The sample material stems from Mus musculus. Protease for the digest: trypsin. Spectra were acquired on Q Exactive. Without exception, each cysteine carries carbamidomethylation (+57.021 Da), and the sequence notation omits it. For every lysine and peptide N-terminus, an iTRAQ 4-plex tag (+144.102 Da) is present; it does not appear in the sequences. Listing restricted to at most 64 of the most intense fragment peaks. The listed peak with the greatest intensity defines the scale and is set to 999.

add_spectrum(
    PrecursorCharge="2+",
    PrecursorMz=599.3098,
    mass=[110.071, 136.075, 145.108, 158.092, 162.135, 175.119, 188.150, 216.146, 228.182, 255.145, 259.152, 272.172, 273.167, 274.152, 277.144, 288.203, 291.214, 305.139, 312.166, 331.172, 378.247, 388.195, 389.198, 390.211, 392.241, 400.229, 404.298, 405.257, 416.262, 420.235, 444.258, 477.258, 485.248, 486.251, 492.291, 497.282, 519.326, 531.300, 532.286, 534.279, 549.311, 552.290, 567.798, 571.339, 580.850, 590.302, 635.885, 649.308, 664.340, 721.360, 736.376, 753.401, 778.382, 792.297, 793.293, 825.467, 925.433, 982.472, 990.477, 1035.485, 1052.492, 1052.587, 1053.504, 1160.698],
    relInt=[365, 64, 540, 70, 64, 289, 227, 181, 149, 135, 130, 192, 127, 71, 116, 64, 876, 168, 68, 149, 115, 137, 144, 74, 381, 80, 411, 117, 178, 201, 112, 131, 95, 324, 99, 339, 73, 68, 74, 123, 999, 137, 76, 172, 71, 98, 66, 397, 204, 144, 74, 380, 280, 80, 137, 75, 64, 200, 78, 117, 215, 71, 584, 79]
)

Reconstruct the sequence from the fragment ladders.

The precursor at m/z 599.3098, charge 2+, has a neutral mass of 1196.605 Da.

The y ladder begins at 19.018 (water plus a proton) and is read from the C-terminus:
y1 291.214: +272.196 = K(+144.10)
y2 405.257: +114.043 = N
y3 492.291: +87.034 = S
y4 549.311: +57.020 = G
y5 664.340: +115.029 = maybe D
y6 721.360: +57.020 = G
y7 778.382: +57.022 = G
y9 982.472: +204.090 = a gap that may be F + G (this step gives no order)
Step from the final y ion to the whole peptide (MH+): 215.14 = A with the terminal +144.10

In the b series, reading runs from the N-terminus and begins at a proton (1.007):
b1 216.146: +215.139 = A with the terminal +144.10
b2 273.167: +57.021 = G
b3 420.235: +147.068 = F
b4 477.258: +57.023 = G
b5 534.279: +57.021 = G
b6 649.308: +115.029 = maybe D

Result: AGFGG(115.029 Da)GSNK, incomplete where a mass is shown.

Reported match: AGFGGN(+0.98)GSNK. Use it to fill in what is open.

115.029 = N(+0.98) (calculated 115.027)
Peptide mass: 1196.603 Da (calculated).

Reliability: 0.99
Annotation: y4+ at 549.311, y1+ at 291.214, cleaved tag at 145.108, b6+ at 649.308, a3+ at 392.241, y7+ at 778.382, a1+ at 188.150, y5+ at 664.340, b3+ at 420.235, y9+ at 982.472, b1+ at 216.146, y6+ at 721.360, b4+ at 477.258, b2+ at 273.167, b5+ at 534.279, y2+ at 405.257, y3+ at 492.291, prec-H2O++ at 590.302, y4-NH3+ at 532.286, y4-H2O+ at 531.300